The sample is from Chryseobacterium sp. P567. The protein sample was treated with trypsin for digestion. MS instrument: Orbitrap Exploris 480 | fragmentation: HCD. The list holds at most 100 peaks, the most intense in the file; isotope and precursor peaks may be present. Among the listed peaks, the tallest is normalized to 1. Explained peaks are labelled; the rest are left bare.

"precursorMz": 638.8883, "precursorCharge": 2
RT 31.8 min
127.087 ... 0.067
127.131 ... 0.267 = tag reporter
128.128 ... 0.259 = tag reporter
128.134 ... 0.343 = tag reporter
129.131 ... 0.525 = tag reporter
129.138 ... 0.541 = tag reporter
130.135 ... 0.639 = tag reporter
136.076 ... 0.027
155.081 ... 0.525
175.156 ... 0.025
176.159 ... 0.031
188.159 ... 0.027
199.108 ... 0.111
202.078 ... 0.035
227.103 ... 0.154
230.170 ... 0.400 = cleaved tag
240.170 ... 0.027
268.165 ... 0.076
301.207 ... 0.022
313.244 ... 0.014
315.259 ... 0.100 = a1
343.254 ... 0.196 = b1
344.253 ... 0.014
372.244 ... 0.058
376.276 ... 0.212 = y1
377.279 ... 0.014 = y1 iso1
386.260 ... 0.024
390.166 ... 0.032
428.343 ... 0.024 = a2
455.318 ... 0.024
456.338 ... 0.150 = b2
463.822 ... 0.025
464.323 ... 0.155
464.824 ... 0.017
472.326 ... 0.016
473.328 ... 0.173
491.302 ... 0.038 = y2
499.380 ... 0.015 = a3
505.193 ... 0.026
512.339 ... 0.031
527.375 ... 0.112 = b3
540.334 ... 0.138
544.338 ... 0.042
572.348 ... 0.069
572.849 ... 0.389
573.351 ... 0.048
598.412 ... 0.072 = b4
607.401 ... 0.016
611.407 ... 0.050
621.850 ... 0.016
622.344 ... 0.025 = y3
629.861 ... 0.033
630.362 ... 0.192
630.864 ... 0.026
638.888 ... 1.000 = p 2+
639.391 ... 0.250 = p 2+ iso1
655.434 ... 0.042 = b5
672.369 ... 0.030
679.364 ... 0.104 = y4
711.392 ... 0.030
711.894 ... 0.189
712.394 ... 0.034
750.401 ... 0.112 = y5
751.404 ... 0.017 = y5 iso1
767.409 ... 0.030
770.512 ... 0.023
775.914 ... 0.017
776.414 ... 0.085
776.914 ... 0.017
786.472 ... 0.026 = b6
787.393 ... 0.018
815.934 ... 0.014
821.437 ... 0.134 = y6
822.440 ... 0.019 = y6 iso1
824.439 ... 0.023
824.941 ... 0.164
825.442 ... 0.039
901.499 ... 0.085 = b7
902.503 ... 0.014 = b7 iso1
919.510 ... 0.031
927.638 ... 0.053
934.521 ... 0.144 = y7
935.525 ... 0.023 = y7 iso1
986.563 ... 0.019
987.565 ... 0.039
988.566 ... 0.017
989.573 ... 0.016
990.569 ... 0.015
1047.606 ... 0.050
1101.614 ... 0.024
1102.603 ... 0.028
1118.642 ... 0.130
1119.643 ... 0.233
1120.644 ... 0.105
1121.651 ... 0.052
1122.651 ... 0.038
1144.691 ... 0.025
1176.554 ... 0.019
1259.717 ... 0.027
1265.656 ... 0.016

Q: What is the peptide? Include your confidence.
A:
1. [TMT6plex]-LLAAGMDK[TMT6plex] (0.99)

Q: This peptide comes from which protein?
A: SDR family NAD(P)-dependent oxidoreductase (EU348_06880, A0A411DKQ0, Chryseobacterium indologenes), residues 547 to 554.

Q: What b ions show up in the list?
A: b1, b2, b3, b4, b5, b6 and b7.

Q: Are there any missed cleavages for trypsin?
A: No.

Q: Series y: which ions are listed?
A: y1, y2, y3, y4, y5, y6 and y7.